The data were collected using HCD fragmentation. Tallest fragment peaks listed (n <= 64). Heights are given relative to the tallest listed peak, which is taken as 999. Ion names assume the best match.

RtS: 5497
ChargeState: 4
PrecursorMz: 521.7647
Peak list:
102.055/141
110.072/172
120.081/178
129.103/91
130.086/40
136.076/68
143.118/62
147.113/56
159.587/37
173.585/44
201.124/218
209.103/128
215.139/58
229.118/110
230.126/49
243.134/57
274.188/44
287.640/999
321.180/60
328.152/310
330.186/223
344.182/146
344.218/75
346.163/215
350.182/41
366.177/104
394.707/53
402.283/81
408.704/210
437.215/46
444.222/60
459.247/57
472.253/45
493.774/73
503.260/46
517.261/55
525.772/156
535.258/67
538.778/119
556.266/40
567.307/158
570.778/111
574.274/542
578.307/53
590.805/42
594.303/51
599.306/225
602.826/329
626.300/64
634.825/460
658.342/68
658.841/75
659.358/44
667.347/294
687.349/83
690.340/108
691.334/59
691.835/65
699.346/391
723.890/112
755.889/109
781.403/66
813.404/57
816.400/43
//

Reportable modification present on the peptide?
Yes, specifically oxidation on M11.

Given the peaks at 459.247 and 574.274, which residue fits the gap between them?
Observed 115.027, residue mass 115.027, matched to aspartate (D).

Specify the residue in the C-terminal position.
Residue: lysine (K).

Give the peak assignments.
147.11 (y1); 402.28 (y3); 344.22 (y5²⁺); 525.77 (y8²⁺); 599.31 (y9²⁺); 634.83 (y10²⁺); 699.35 (y11²⁺); 755.89 (y12²⁺); 813.40 (y13²⁺); 209.10 (b2); 346.16 (b3); 173.59 (b3²⁺); 459.25 (b4); 230.13 (b4²⁺); 574.27 (b5); 287.64 (b5²⁺); 344.18 (b6²⁺); 816.40 (b7); 408.70 (b7²⁺); 444.22 (b8²⁺); 129.10 (y1-H2O); 130.09 (y1-NH3); 493.77 (y8-CH4SO²⁺); 567.31 (y9-CH4SO²⁺); 602.83 (y10-CH4SO²⁺); 667.35 (y11-CH4SO²⁺); 690.34 (y11-H2O²⁺); 723.89 (y12-CH4SO²⁺); 781.40 (y13-CH4SO²⁺); 328.15 (b3-H2O); 556.27 (b5-H2O); 517.26 (parent-H2O⁴⁺); 201.12 (int. LD-CO); 215.14 (int. IE-CO); 229.12 (int. LD); 243.13 (int. IE); 366.18 (int. HLD); 437.22 (int. AHLD); 102.06 (immonium E); 110.07 (immonium H); 120.08 (immonium F)

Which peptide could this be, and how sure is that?
HAHLDIEAFTM(+15.99)DREVRK (confident, 99%)